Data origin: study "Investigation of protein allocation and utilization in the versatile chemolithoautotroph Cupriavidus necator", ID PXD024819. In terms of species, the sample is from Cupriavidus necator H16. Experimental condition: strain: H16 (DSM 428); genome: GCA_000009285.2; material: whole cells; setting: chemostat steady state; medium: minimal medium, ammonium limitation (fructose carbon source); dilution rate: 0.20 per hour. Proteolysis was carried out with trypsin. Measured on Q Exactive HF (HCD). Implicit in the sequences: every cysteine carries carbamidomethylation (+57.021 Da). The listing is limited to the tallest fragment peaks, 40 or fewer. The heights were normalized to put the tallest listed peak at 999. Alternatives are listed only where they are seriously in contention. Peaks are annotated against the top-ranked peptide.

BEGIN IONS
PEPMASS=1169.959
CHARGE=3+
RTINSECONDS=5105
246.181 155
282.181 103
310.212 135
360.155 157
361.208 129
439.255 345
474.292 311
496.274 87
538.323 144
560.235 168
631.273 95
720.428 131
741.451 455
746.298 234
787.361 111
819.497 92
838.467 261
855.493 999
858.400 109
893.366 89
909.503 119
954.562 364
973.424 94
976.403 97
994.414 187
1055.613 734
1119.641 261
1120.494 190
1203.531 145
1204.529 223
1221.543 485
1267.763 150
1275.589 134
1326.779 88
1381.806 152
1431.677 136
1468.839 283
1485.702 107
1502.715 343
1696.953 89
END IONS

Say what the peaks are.
246.181 -> y2 +VK | 361.208 -> y3 +D | 474.292 -> y4 +L | 741.451 -> y7 +PAV | 855.493 -> y8 +N | 954.562 -> y9 +V | 1055.613 -> y10 +T | 1267.763 -> y12 +VL | 1381.806 -> y13 +N | 1468.839 -> y14 +S | 1696.953 -> y16 +EV | 787.361 -> b7 | 858.400 -> b8 +A | 973.424 -> b9 +D | 1120.494 -> b10 +F | 1221.543 -> b11 +T | 1431.677 -> b13 +PI | 1502.715 -> b14 +A | 838.467 -> y8-NH3 | 1203.531 -> b11-H2O | 1485.702 -> b14-NH3 | 282.181 -> int. PIA | 310.212 -> int. PLV | 360.155 -> int. PFD | 439.255 -> int. PLVE | 496.274 -> int. PAVLD | 538.323 -> int. PLVEV | 560.235 -> int. PFDAE | 631.273 -> int. PFDAEA

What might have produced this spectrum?
NLPFDAEADFTPIAPLVEVSNVLTVNPAVLDVK [secure]

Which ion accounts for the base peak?
The annotation at m/z 855.493 is y8, which stands for the last 8 residues (NPAVLDVK), charge 1+.

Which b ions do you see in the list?
b7, b8, b9, b10, b11, b13 and b14.